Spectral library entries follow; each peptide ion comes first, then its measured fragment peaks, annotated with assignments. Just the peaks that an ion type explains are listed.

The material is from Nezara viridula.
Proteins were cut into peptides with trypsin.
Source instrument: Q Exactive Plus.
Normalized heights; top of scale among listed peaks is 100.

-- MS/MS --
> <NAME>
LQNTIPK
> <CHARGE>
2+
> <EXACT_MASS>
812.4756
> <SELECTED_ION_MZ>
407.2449
#, m/z, I, ion
1, 70.066, 17, immonium P
2, 74.061, 13, immonium T
3, 84.045, 4, immonium Q-NH3
4, 84.081, 7, immonium K-NH3
5, 86.097, 100, immonium L/I
6, 101.071, 5, immonium Q
7, 129.102, 7, y1-H2O
8, 130.086, 2, y1-NH3
9, 147.112, 6, y1
10, 198.087, 2, int(NT-H2O)
11, 216.098, 3, int(NT)
12, 225.123, 5, b2-NH3
13, 226.155, 5, y2-H2O
14, 242.149, 9, b2
15, 244.165, 40, y2
16, 341.698, 3, y6-H2O^2
17, 357.250, 3, y3
18, 398.730, 3, precursor-NH3^2
19, 439.229, 4, b4-H2O
20, 457.239, 2, b4
21, 572.338, 10, y5
22, 683.366, 4, y6-NH3
Confidence in the match: secure, 99%

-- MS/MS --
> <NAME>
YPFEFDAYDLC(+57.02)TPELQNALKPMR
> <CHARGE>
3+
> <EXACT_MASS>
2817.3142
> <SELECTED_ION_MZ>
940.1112
#, m/z, I, ion
1, 227.102, 20, int(PE)
2, 233.128, 31, a2
3, 261.123, 21, b2
4, 340.189, 6, int(PEL)
5, 374.170, 22, int(PFE)
6, 403.212, 95, y3
7, 408.191, 7, b3
8, 468.246, 12, int(PELQ)
9, 521.236, 9, int(PFEF)
10, 531.305, 22, y4
11, 535.809, 10, y9^2
12, 537.237, 11, b4
13, 648.860, 54, y11^2
14, 699.383, 10, y12^2
15, 715.422, 12, y6
16, 779.398, 8, y13^2
17, 799.317, 9, b6
18, 829.466, 21, y7
19, 835.934, 10, y14^2
20, 870.365, 23, b7
21, 885.757, 27, y22^3
22, 957.526, 26, y8
23, 1068.023, 24, y18^2
24, 1070.621, 18, y9
25, 1141.555, 12, y19^2
26, 1148.455, 34, b9
27, 1206.069, 30, y20^2
28, 1261.552, 10, b10
29, 1296.708, 100, y11
30, 1397.744, 12, y12
31, 1557.783, 9, y13
Confidence in the match: secure, 98%